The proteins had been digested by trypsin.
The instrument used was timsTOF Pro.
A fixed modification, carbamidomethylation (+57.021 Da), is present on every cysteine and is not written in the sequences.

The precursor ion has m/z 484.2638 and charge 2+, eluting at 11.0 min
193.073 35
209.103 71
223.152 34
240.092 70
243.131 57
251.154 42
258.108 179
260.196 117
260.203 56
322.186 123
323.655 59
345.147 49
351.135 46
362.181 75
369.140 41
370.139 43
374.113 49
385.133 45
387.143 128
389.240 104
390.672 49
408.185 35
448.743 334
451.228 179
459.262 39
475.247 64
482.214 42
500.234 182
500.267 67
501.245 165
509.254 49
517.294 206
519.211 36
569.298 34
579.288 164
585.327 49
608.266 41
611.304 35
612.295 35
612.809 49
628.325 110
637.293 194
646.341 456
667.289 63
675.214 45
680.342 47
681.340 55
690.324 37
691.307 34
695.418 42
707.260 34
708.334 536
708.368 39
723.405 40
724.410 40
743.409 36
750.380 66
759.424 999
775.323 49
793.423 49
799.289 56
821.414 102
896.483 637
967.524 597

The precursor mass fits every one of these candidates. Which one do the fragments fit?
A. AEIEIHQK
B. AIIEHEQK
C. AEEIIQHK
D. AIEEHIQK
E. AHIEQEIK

E, AHIEQEIK.

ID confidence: 99%
Fragment ions:
mz,ion
260.196,y2
389.240,y3
517.294,y4
646.341,y5
759.424,y6
896.483,y7
448.743,y7^2+
209.103,b2
322.186,b3
451.228,b4
579.288,b5
708.334,b6
821.414,b7
500.267,y4-NH3
628.325,y5-H2O
690.324,b6-H2O
691.307,b6-NH3
793.423,a7
967.524,parent
243.131,int(IE)
258.108,int(EQ)
500.234,int(IEQE)